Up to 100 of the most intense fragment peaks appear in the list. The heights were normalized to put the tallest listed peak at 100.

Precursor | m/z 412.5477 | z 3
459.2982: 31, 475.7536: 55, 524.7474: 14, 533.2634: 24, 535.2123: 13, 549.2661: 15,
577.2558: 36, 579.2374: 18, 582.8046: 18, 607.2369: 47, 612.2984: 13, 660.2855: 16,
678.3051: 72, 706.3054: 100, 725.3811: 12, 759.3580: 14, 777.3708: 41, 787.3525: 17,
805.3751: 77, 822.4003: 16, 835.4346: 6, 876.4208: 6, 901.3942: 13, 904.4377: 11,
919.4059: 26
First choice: AVDPQLEVVNK with an aluminium ion in place of three protons (+23.958 Da) (unlocalised)
Match confidence: high
Precursor neutral mass: 1234.621 Da
Fragment ions: y8^2 at 475.7536, y4 at 459.2982, y9^2 at 533.2634, y10^2 at 582.8046, y9-NH3^2 at 524.7474, y5 at 612.2984, y6 at 725.3811, y7-H2O at 835.4346, b8 at 876.4208

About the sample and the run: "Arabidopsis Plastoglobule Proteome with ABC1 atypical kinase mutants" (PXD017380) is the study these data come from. Biological source: Arabidopsis thaliana. Conditions of this sample: strain: Col-0; time: 2.5 weeks growth; medium: soil, 16 hour photoperiod. Protein digestion was performed with trypsin. Instrument = Q Exactive.